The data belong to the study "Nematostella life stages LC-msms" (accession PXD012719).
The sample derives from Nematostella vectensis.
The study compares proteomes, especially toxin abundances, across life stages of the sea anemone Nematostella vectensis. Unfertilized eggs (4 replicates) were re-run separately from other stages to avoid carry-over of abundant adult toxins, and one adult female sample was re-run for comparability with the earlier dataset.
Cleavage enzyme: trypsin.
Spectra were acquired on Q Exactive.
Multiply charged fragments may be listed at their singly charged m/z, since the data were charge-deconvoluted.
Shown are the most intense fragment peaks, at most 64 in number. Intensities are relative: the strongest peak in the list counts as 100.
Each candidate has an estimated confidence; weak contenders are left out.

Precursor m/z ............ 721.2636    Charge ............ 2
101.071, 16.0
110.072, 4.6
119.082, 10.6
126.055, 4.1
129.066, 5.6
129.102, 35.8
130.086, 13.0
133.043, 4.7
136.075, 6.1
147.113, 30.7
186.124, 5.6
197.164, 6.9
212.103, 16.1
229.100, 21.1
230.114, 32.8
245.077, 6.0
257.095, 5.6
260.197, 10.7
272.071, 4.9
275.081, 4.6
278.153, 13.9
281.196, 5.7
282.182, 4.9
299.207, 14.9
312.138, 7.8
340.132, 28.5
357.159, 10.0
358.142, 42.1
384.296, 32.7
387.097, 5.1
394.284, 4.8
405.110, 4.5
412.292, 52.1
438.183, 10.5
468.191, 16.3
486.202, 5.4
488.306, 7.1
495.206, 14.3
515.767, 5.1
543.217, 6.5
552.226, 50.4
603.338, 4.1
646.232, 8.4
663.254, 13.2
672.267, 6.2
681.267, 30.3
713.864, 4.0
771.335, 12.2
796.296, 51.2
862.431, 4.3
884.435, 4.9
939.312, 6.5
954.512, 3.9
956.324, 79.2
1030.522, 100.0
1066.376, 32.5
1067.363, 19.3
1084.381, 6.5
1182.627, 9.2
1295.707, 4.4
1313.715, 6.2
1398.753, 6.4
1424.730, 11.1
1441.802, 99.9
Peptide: C[Pyro-carbamidomethyl]LTQC[Carbamidomethyl]DEGGC[Carbamidomethyl]MK
Conf.: 75%
Measured neutral mass: 1440.513 Da
Peak identities:
| m/z | ion |
|---|---|
| 956.324 | y8 |
| 796.296 | y7 |
| 552.226 | y5 |
| 358.142 | b3 |
| 129.102 | y1-H2O |
| 230.114 | int. TQ |
| 1066.376 | y9-H2O |
| 147.113 | y1 |
| 681.267 | y6 |
| 340.132 | b3-H2O |
| 229.100 | a2 |
| 1067.363 | y9-NH3 |
| 468.191 | b4-H2O |
| 212.103 | int. TQ-H2O |
| 101.071 | imm Q |
| 495.206 | y4 |
| 278.153 | y2 |
| 663.254 | y6-H2O |
| 130.086 | y1-NH3 |
| 438.183 | y3 |
| 646.232 | b5 |
| 1084.381 | y9 |
| 245.077 | int. DE |
| 257.095 | b2 |
| 486.202 | b4 |
| 387.097 | int. C[Carbamidomethyl]DE-H2O |
| 133.043 | imm C(cam) |
| 275.081 | int. GGC[Carbamidomethyl] |
| 405.110 | int. C[Carbamidomethyl]DE |